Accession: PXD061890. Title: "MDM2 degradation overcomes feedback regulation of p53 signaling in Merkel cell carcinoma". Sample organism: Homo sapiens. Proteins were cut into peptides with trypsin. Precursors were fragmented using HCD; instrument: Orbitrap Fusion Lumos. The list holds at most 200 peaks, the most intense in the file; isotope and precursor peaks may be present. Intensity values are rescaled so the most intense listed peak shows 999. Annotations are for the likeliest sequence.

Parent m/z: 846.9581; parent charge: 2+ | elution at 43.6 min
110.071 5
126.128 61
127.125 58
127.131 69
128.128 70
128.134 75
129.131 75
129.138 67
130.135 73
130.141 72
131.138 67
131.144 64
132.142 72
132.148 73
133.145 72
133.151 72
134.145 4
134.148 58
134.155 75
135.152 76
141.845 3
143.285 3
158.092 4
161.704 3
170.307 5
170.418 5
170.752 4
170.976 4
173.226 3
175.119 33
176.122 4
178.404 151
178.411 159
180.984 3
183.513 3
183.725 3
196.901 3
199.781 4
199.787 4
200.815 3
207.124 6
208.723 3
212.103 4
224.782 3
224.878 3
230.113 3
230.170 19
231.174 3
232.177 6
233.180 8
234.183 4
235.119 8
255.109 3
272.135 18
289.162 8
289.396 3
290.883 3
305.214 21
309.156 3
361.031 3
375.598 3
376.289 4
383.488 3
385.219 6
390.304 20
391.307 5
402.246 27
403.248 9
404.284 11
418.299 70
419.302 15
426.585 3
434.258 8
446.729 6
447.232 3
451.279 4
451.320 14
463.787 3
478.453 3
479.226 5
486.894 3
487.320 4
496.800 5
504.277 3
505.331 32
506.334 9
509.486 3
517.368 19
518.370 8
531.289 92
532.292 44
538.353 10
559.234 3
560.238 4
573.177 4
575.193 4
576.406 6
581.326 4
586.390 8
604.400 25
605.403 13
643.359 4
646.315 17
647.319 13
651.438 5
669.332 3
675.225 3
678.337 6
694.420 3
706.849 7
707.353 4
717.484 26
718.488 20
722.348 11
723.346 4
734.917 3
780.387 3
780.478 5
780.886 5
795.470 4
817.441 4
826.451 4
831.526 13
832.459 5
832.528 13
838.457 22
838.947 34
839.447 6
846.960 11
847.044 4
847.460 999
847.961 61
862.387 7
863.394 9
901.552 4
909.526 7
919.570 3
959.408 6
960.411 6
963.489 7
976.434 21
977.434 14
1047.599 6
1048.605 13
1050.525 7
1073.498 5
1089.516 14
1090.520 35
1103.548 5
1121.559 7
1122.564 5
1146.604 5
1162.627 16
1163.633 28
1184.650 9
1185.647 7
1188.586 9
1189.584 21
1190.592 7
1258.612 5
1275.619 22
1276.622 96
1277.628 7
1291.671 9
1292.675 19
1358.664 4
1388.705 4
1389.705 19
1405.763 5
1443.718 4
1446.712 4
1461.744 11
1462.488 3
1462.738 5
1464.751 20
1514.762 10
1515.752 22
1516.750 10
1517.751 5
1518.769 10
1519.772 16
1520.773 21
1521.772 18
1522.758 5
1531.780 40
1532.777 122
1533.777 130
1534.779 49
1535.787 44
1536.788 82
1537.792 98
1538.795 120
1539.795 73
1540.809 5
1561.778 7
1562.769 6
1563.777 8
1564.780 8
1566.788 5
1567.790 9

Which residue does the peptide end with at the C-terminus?
Arginine, written R.

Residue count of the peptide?
Residue count: 12.

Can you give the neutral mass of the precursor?
The m/z less the proton mass (1.00728), all multiplied by 2, is 1691.902 Da.

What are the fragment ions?
175.119 (y1 +R) | 289.162 (y2 +N) | 402.246 (y3 +L) | 531.289 (y4 +E) | 646.315 (y5 +D) | 862.387 (y7 +SE) | 976.434 (y8 +N) | 1089.516 (y9 +L) | 1188.586 (y10 +V) | 1275.619 (y11 +S) | 418.299 (b1 +(+304.21)-L) | 505.331 (b2 +S) | 604.400 (b3 +V) | 717.484 (b4 +L) | 831.526 (b5 +N) | 1047.599 (b7 +SE) | 1162.627 (b8 +D) | 1291.671 (b9 +E) | 158.092 (y1-NH3) | 272.135 (y2-NH3) | 385.219 (y3-NH3) | 959.408 (y8-NH3) | 487.320 (b2-H2O) | 586.390 (b3-H2O) | 390.304 (a1) | 576.406 (a3) | 846.960 (precursor^2) | 305.214 (whole tag) | 126.128 (tag reporter) | 127.125 (tag reporter) | 127.131 (tag reporter) | 128.128 (tag reporter) | 128.134 (tag reporter) | 129.131 (tag reporter) | 129.138 (tag reporter) | 130.135 (tag reporter) | 130.141 (tag reporter) | 131.138 (tag reporter) | 131.144 (tag reporter) | 132.142 (tag reporter) | 132.148 (tag reporter) | 133.145 (tag reporter) | 133.151 (tag reporter) | 134.145 (tag reporter) | 134.148 (tag reporter) | 134.155 (tag reporter) | 135.152 (tag reporter) | 176.122 (y1 M+1) | 391.307 (a1 M+1) | 403.248 (y3 M+1) | 419.302 (b1 M+1) | 506.334 (b2 M+1) | 532.292 (y4 M+1) | 605.403 (b3 M+1) | 647.319 (y5 M+1) | 718.488 (b4 M+1) | 832.528 (b5 M+1) | 960.411 (y8-NH3 M+1) | 977.434 (y8 M+1)

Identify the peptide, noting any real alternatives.
(+304.21)-LSVLNSEDELNR 0.99

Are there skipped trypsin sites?
Zero.